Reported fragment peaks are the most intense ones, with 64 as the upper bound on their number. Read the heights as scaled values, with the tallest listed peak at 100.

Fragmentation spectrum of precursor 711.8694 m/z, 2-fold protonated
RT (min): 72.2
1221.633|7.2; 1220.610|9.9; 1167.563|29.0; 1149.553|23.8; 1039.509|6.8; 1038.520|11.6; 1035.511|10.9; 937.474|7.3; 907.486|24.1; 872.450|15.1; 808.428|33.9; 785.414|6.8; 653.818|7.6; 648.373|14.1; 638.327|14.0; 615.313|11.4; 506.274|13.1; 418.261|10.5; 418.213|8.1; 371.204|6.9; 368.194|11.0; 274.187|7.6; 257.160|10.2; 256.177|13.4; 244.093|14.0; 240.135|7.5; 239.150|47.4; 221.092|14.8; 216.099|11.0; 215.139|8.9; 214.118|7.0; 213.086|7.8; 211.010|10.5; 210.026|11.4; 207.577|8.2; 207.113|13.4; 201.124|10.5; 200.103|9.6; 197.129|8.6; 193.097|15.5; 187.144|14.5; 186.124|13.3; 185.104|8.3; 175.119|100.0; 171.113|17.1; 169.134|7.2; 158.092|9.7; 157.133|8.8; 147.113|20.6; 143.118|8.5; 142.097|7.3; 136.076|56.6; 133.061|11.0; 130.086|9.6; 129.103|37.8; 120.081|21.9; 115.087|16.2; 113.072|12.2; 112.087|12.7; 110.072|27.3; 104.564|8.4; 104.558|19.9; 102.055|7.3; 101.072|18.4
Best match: VRETEGLSYNVR - 0.99
Elemental formula: C60H99N19O21; Calculated monoisotopic mass: 1421.7263 Da; Intensity explained: 51%; Protein match: Peptidase, M16 family (L490_3720, A0ABR4RMK5); Residues: 776-787; Protein's organism: Bordetella bronchiseptica; Neutral mass: 1421.724 Da; Order not shown by the fragments: V1-R2, G6-L7
Interpreted peaks:
* 102.055 = immonium E
* 112.087 = immonium R-NH3
* 136.076 = immonium Y
* 143.118 = internal GL-CO
* 158.092 = y1-NH3
* 171.113 = internal GL
* 175.119 = y1
* 186.124 = internal NV-CO
* 201.124 = internal LS
* 214.118 = internal NV
* 239.150 = b2-NH3
* 256.177 = b2
* 257.160 = y2-NH3
* 274.187 = y2
* 368.194 = b3-NH3
* 371.204 = y3-NH3
* 615.313 = b5
* 638.327 = y5
* 653.818 = y11-NH3^2+
* 785.414 = b7
* 808.428 = y7
* 872.450 = b8
* 937.474 = y8
* 1035.511 = b9
* 1038.520 = y9
* 1149.553 = b10
* 1167.563 = y10

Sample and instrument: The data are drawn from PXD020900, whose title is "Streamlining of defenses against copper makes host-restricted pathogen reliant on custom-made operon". The sample was sourced from Bordetella bronchiseptica. Experimental condition: material: cells; medium: Stainer-Scholte medium. Digestion of the proteins employed trypsin. Mass spectrometer used: Q Exactive.